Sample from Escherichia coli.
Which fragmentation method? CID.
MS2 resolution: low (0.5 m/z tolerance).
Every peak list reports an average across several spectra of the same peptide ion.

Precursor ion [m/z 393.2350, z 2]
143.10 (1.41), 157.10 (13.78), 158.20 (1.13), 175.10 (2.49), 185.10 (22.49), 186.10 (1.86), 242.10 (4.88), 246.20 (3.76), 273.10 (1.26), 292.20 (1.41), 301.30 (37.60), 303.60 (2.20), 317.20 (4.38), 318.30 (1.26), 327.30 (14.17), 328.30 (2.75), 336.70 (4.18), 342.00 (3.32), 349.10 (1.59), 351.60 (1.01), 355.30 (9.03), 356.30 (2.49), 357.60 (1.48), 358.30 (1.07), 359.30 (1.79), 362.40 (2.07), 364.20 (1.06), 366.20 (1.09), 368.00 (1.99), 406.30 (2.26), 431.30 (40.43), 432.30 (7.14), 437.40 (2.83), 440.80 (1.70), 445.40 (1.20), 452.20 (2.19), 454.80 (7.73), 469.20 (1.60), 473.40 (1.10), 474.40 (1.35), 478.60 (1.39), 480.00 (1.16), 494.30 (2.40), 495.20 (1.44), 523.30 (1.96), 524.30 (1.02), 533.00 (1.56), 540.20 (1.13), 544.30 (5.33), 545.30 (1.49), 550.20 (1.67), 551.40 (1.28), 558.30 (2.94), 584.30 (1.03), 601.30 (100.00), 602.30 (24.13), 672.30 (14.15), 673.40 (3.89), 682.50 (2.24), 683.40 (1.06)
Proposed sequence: LAGINAAR (toss-up); LAGLNAAR (long shot)
These differ only by I and L, which have the same mass.
Peaks accounted for (top candidate): 601.30 is y6, 431.30 is y4, 301.30 is y6++, 602.30 is y6 isotope, 185.10 is b2, 327.30 is a4, 672.30 is y7, 157.10 is a2 or y1-H2O, 355.30 is b4, 432.30 is y4 isotope, 544.30 is y5, 242.10 is b3, 317.20 is y3, 336.70 is y7++, 673.40 is y7 isotope, 246.20 is y2, 175.10 is y1, 356.30 is b4 isotope, 452.20 is b5-NH3, 545.30 is y5 isotope